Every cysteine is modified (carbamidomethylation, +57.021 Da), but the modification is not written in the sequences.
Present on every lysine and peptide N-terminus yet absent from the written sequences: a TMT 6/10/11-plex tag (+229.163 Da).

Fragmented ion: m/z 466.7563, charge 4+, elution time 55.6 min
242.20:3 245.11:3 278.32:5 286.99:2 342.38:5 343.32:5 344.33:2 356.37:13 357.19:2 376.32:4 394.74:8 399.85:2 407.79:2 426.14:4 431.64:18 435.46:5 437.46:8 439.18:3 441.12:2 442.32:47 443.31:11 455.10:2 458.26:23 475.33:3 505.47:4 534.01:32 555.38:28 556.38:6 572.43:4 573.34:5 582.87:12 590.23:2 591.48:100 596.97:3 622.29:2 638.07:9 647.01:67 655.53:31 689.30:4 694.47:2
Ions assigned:
m/z 426.14: y3 +NHR
m/z 573.34: y4 +F
m/z 505.47: y8++
m/z 534.01: y9++ +G
m/z 356.37: y9+++
m/z 591.48: y10++ +N(+0.98)
m/z 655.53: y11++ +Q
m/z 437.46: y11+++
m/z 343.32: b1 +I
m/z 442.32: b2 +V
m/z 555.38: b3 +L
m/z 596.97: b9++
m/z 443.31: b2 13C
m/z 556.38: b3 13C
Call: IVLQN(+0.98)GAHEVFNHR (0.95)
Modifications: deamidation on N5
Elemental formula: C80[13C]4H131N24[15N]O23
Precursor mass error: +0.4 ppm
Matched intensity: 60%
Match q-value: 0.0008
Protein's organism: Homo sapiens
Observed mass: 1862.996 Da
Order not fixed by the main ion series: A7-E9, N12-R14

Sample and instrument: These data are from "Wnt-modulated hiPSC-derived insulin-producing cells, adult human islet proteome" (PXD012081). Taxon: Homo sapiens. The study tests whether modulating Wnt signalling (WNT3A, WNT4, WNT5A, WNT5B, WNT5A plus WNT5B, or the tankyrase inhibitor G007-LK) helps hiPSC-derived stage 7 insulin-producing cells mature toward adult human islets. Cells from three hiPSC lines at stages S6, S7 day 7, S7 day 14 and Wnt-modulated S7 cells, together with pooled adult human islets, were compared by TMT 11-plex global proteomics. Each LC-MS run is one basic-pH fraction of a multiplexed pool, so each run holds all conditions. Recorded for this sample: run type: fraction series; material: hiPSC-derived pancreatic endocrine cells and adult pancreatic islets (mixed in TMT pool); extract: basic pH reversed-phase peptide fraction. Peptides were produced with trypsin as the protease. These are CID spectra acquired on Orbitrap Fusion. MS2 resolution: low (0.5 m/z tolerance).